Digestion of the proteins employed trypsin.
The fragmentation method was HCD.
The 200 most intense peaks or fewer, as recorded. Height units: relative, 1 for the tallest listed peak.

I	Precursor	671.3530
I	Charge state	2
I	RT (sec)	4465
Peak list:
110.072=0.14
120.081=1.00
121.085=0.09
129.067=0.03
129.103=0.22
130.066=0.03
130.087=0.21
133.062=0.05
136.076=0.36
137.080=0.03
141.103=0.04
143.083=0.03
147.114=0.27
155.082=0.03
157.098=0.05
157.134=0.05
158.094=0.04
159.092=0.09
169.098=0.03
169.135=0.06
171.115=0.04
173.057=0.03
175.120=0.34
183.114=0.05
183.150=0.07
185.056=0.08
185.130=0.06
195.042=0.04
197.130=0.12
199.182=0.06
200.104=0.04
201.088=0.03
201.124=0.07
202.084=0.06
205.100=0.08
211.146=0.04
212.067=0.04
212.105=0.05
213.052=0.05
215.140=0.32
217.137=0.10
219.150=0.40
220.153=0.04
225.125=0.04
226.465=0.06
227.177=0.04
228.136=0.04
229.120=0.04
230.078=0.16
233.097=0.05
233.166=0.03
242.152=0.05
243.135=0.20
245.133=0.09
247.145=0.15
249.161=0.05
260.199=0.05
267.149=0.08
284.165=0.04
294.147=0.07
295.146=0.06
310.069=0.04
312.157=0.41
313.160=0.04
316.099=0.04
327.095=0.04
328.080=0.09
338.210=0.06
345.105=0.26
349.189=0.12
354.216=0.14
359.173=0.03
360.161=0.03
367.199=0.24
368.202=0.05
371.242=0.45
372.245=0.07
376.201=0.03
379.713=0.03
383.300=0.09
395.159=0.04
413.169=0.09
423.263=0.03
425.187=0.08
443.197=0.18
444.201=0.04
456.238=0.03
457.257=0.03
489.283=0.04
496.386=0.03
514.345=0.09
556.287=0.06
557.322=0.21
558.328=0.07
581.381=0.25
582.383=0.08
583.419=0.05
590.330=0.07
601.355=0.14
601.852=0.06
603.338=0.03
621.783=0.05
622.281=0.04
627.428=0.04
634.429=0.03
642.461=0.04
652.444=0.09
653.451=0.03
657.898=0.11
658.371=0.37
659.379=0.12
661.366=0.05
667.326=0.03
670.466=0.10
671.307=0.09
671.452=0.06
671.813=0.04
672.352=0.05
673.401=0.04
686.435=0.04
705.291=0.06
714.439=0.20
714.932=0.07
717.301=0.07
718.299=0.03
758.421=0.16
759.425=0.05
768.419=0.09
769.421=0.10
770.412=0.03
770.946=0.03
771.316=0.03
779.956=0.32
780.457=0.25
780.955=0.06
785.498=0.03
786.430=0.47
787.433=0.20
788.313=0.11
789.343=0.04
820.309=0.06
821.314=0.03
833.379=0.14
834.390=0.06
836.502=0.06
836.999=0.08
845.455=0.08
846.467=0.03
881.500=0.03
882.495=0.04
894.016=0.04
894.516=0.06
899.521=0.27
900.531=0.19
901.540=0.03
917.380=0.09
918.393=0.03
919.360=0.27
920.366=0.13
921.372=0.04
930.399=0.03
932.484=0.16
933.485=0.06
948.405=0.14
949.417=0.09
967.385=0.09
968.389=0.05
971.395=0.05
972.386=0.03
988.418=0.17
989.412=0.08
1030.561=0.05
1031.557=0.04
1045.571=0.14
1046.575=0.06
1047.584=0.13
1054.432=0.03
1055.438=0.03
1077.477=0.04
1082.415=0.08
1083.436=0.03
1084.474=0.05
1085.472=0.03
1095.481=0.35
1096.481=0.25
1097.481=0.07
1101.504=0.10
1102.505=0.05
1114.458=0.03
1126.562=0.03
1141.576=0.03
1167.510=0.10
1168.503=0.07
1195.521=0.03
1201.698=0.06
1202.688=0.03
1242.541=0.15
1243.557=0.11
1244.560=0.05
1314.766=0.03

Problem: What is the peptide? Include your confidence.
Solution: [Gln->pyro-Glu]-QVTMLQTWPVR
Probability correct: 0.99
Other contenders: none close

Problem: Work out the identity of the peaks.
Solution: y1-NH3 at 158.09; W immonium at 159.09; y1 at 175.12; a2 at 183.11; a3 at 284.17; b3-H2O at 294.15; b3 at 312.16; b3 M+1 at 313.16; y3-NH3 at 354.22; y3 at 371.24; y3 M+1 at 372.25; b4-H2O at 425.19; b4 at 443.20; b4 M+1 at 444.20; b5 at 556.29; y4 at 557.32; y4 M+1 at 558.33; y5 at 658.37; y5 M+1 at 659.38; y6-H2O at 768.42; y6 at 786.43; y6 M+1 at 787.43; y7-H2O at 881.50; y7-NH3 at 882.50; y7 at 899.52; y7 M+1 at 900.53; y7 M+2 at 901.54; y8 at 1030.56; y8 M+1 at 1031.56

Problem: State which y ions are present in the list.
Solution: y1, y3, y4, y5, y6, y7 and y8.

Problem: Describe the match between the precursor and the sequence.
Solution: m/z (calc) = 671.3528; error = +0.3 ppm.

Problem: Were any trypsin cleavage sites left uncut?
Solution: Zero.

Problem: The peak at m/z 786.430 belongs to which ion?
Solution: The peak at m/z 786.430 is the ion y6, which here means the last 6 residues (QTWPVR), charge 1+.